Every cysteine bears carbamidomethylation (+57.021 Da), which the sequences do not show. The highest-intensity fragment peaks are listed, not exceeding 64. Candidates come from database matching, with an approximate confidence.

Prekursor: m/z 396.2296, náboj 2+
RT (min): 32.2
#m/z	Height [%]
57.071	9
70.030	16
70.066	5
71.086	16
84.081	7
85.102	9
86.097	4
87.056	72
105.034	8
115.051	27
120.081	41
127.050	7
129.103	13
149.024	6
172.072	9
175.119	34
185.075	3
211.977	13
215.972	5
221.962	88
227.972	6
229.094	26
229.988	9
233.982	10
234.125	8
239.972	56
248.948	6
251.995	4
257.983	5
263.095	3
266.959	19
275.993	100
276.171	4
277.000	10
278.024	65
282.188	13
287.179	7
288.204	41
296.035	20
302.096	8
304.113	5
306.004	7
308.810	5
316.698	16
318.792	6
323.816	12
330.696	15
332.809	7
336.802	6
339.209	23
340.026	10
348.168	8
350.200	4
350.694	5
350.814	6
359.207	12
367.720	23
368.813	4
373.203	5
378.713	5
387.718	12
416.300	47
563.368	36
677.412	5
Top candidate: GGNFKLR
Assignment confidence: 90%
Alternatives: GGNFKIR [10%]
Molecular formula: C35H58N12O9
Theoretical neutral mass: 790.4450 Da
Error: -0.4 ppm
Intensity explained: 40%
Residues the ladder does not order: none
Marked peaks (first sequence): y1 at 175.119; y2 at 288.204; y3 at 416.300; y4 at 563.368; y4 2+ at 282.188; y5 at 677.412; y5 2+ at 339.209; y6 2+ at 367.720; b2 at 115.051; b3 at 229.094; y5-NH3 2+ at 330.696; y6-NH3 2+ at 359.207; a2 at 87.056; prec-NH3 2+ at 387.718; K-NH3 immonium at 84.081; L/I immonium at 86.097; F immonium at 120.081

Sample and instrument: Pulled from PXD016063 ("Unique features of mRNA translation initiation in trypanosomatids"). The study's record names Leishmania tarentolae and Trypanosoma cruzi strain CL Brener. Cleaved with trypsin. Source instrument: Q Exactive.